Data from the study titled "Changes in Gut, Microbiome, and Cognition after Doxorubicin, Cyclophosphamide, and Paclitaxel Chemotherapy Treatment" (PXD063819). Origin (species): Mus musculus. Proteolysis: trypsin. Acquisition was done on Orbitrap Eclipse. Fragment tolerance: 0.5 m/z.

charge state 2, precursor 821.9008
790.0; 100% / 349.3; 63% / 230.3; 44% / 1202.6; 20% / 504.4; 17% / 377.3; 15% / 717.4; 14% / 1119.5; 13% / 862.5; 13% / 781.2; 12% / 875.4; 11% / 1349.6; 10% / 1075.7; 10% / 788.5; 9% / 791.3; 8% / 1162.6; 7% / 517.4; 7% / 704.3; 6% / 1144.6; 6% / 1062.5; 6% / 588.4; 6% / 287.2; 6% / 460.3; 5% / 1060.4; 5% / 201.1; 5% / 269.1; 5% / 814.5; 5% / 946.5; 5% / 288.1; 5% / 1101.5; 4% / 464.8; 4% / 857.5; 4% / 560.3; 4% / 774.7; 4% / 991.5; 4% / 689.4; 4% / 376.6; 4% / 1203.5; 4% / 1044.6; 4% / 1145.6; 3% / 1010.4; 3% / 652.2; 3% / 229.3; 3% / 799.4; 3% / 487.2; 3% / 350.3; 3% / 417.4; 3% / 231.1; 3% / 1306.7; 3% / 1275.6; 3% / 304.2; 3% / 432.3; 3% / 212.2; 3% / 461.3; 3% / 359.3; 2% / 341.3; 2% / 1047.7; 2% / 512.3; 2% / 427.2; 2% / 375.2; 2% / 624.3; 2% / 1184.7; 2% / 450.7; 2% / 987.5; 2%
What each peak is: y2 (304.2), y3 (417.4), y4 (504.4), y6 (704.3), y7 (791.3), y8 (862.5), y9 (991.5), y10 (1062.5), y11 (1119.5), y11 2+ (560.3), b1 (377.3), b5 (781.2), b8 (1010.4), y2-NH3 (287.2), y11-H2O (1101.5), a1 (349.3), a4 (624.3)
Matches:
1) [+229.1629]-FM[+15.9949]GAEASAESIER - firm
PTMs: a TMT 6/10/11-plex tag on the N-terminus and oxidation on M2
Monoisotopic mass: 1641.7871 Da
Matched intensity: 34%
Bond coverage: 11 of 12
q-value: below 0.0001
From protein: Amino acid transporter heavy chain SLC3A1 (Slc3a1, Q91WV7)
Protein positions: 379-391
Protein's organism: Mus musculus
Residues whose order the peaks leave open: E12-R13